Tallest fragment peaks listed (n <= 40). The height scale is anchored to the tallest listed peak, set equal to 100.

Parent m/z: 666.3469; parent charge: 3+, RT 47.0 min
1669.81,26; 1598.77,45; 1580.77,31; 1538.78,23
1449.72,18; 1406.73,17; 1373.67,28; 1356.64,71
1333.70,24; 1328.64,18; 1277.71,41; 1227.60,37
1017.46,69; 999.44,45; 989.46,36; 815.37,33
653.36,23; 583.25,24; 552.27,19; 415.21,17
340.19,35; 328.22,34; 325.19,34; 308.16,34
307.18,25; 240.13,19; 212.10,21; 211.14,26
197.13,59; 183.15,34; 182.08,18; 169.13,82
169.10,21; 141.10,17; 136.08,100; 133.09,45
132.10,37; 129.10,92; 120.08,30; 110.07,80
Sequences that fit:
#1 MDQHFRTTPLEKNAPVL, 0.90
Molecular formula: C88H141N25O26S
Mass error: -0.6 ppm
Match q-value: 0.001
Protein's organism: Homo sapiens
Labelled peaks: 110.07 -> imm(H) | 1356.64 -> b11 | 1017.46 -> b8 | 999.44 -> b8-H2O | 1598.77 -> b13 | 132.10 -> y1 | 1227.60 -> b10 | 989.46 -> a8 | 340.19 -> internal PLE | 328.22 -> y3 | 815.37 -> b6 | 1580.77 -> b13-H2O | 120.08 -> imm(F) | 1669.81 -> b14 | 653.36 -> internal PLEKNA | 1328.64 -> a11

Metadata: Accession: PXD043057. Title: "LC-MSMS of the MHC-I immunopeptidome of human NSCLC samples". The biological source of the sample is Homo sapiens. Experimental condition: material: lung tumor tissue; clinical group: non-small cell lung carcinoma; extract: MHC class I immunoprecipitation (W6/32), eluted peptides. The peptides went into the measurement without being digested by a protease. The mass spectrometer was orbitrap.